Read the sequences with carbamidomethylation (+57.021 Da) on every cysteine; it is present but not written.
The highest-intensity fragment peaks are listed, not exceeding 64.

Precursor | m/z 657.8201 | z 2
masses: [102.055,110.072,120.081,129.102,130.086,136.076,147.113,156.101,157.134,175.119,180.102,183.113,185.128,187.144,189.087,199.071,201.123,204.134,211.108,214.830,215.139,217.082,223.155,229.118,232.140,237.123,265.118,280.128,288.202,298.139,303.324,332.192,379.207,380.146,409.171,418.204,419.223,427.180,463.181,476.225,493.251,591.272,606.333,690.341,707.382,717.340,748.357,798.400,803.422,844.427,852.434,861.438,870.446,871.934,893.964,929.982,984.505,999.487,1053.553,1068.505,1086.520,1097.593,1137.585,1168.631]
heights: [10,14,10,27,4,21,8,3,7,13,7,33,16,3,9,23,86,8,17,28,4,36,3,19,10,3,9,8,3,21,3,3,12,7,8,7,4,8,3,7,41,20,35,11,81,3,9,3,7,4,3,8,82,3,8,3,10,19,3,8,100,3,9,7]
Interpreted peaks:
mz,ion
102.055,a1
120.081,Imm-F
136.076,Imm-Y
175.119,y1
187.144,TI-CO internal
189.087,SE-CO internal
199.071,SE-H2O internal
201.123,a2
211.108,b2-H2O
215.139,TI internal
217.082,SE internal
229.118,b2
232.140,y2
237.123,YT-CO internal
265.118,YT internal
298.139,b3-H2O
379.207,y3
380.146,SEY internal
427.180,b4-H2O
476.225,y4-NH3
493.251,y4
606.333,y5
707.382,y6
852.434,y7-H2O
870.446,y7
999.487,y8
1068.505,y9-H2O
1086.520,y9
ID: EVSEYTINFGR
P(correct): 99%
Molecular formula: C58H87N15O20
Mass error: +0.4 ppm
Bond coverage: 9 of 10
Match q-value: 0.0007
Order taken from the database: E1-V2

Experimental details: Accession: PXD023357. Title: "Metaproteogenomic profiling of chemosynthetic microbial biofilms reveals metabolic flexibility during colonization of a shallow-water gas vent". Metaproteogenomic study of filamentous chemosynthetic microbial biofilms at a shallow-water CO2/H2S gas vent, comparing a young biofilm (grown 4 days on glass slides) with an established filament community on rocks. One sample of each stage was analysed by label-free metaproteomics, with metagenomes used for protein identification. The sample: organism: microbial mat metagenome (Epsilon- and Gammaproteobacteria); material: filamentous microbial biofilm; setting: shallow-water marine gas vent, about 3 m depth; extract: total protein, Laemmli buffer and urea, in-gel trypsin digest; method: label-free nanoLC-MS/MS, C18, Q Exactive HF, data-dependent acquisition. Proteolysis was carried out with trypsin.